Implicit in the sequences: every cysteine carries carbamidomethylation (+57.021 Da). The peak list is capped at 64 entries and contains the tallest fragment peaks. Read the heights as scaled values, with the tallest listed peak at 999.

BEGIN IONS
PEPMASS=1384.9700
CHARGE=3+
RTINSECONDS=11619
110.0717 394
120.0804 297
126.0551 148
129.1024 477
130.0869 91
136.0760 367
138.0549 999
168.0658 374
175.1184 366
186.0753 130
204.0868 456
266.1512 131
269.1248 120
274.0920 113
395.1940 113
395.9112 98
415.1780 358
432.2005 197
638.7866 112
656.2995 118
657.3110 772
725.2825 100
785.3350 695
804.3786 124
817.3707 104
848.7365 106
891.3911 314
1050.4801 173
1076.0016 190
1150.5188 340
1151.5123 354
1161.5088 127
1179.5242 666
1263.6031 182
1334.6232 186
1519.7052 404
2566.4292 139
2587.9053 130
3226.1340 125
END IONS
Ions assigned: 175.1184 [y1 +R], 432.2005 [y3 +PC], 657.3110 [y5 +PQ], 804.3786 [y6 +F], 1150.5188 [y9 +CVS], 1263.6031 [y10 +L], 1334.6232 [y11 +A], 1519.7052 [y13 +GQ], 1076.0016 [y18++], 656.2995 [b6], 785.3350 [b7 +E], 1050.4801 [b10 +PPA], 1179.5242 [b11 +E], 638.7866 [b12++ +P], 415.1780 [y3-NH3], 269.1248 [b2-NH3], 1161.5088 [b11-H2O], 266.1512 [internal PPA], 395.1940 [internal EPPA], 110.0717 [H immonium], 120.0804 [F immonium], 136.0760 [Y immonium], 1151.5123 [y9 isotope]
Leading candidate: ERPGSEEPPAEPVSFYTQPFSHYGQALCVSFPQPCR at M+1, 70%; alternatively ERPGSEEPPAEPVSFYTQ[Deamidated]PFSHYGQALCVSFPQPCR, 20%
The extra dalton could be deamidation or an isotope peak.
Precursor neutral mass: 4151.888 Da (M+1 peak)

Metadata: The sample was taken from Homo sapiens. Recorded for this sample: material: primary fibroblasts; treatment: interleukin 1-beta; extract: cytoplasmic fraction; method: Q Exactive, data-dependent, label-free. Protease: trypsin. These are HCD spectra.